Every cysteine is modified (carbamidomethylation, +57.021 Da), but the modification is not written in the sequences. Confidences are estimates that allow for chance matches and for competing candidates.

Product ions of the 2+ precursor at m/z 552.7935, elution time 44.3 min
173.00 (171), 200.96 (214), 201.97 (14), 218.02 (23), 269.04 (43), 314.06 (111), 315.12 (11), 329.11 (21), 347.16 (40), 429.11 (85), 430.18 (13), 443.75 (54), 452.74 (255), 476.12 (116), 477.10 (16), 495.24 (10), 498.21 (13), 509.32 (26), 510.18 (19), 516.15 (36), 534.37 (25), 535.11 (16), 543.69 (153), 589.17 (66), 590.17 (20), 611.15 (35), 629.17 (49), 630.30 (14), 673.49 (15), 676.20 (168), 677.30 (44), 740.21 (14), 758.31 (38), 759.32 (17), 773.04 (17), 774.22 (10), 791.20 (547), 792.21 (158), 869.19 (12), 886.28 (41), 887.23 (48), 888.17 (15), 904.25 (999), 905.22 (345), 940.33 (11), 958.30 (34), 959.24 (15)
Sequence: none found
Measured neutral mass: 1103.572 Da

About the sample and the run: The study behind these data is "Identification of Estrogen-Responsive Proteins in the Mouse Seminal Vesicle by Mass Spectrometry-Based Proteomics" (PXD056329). organism=Mus musculus. Seminal vesicles lysed in 8 M urea/ammonium bicarbonate, reduced, alkylated, trypsin digested; nanoLC (EASY-Spray PepMap C18, 2 h gradient) DDA on LTQ Orbitrap Velos Pro, CID MS/MS in ion trap; label-free quantification. Sample conditions: strain: CD-1; material: seminal vesicle; health: orchidectomized; treatment: vehicle (corn oil); time: 5 days daily injection, 24 h after last dose. Protein digestion was performed with trypsin. Note that the instrument was LTQ Orbitrap Velos. Fragments were measured at unit resolution, so match them within 0.5 m/z.